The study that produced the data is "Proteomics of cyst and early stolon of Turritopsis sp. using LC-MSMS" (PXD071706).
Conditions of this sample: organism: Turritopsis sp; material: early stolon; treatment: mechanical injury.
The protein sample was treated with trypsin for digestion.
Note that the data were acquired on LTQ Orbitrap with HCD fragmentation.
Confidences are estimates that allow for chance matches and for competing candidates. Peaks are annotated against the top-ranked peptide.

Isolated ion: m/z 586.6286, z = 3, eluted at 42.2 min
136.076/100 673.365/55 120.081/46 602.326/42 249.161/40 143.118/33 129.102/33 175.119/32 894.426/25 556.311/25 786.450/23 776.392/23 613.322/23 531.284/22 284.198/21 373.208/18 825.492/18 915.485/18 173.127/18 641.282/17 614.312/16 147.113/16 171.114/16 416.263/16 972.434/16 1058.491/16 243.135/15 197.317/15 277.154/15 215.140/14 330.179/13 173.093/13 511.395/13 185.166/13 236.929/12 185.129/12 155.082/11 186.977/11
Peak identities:
m/z 155.082: b2-H2O
m/z 173.093: b2
m/z 175.119: y1
m/z 416.263: y3
m/z 531.284: y4
m/z 602.326: y5
m/z 641.282: b6-NH3
m/z 673.365: y6
m/z 786.450: y7
m/z 915.485: y8
m/z 972.434: b9
Best match: TALENENAEIAADLQR (confidence 0.99)
Modified residues: none | Elemental formula: C72H120N22O29 | Monoisotopic mass: 1756.8592 Da | Error: +2.7 ppm | Matched intensity: 30% | Cleavages seen: 8 of 15 | Observed mass: 1756.864 Da | Residues the ladder does not order: T1-A2, L3-A8, L14-Q15